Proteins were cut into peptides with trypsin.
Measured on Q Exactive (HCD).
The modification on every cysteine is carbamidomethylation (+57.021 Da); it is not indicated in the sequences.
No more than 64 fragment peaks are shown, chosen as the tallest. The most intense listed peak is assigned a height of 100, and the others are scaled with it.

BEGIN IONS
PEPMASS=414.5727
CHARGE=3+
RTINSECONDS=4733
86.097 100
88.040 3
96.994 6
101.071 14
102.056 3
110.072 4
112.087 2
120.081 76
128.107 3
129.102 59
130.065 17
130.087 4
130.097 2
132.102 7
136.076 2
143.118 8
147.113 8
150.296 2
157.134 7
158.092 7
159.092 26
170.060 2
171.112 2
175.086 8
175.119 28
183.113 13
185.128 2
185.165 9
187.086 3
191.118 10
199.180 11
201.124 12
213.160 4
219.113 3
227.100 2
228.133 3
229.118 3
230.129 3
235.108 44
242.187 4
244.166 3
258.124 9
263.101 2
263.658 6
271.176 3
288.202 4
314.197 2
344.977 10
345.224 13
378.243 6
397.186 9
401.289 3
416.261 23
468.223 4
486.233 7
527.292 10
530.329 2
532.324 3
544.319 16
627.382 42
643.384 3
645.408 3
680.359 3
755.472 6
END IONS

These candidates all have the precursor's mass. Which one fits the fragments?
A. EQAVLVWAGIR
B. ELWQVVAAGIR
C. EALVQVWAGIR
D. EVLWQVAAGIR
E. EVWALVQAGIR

E, i.e. EVWALVQAGIR. Matching the b and y ions to the spectrum gives 4 for A, 4 for B, 4 for C, 5 for D and 8 for E.

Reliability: very high, 99%
Assignments: 86.097: immonium L/I, 101.071: immonium Q, 102.056: a1, 112.087: immonium R-17, 158.092: y1-17, 159.092: immonium W, 175.119: y1, 201.124: a2, 229.118: b2, 271.176: y2-17, 288.202: y2, 345.224: y3, 397.186: b3-18, 416.261: y4, 468.223: b4-18, 486.233: b4, 527.292: y5-17, 544.319: y5, 643.384: y6
Another precursor seems to contribute: DFLLKPELLR [z=3] - 263.101: b2, 401.289: y3, 530.329: y4, 627.382: y5, 755.472: y6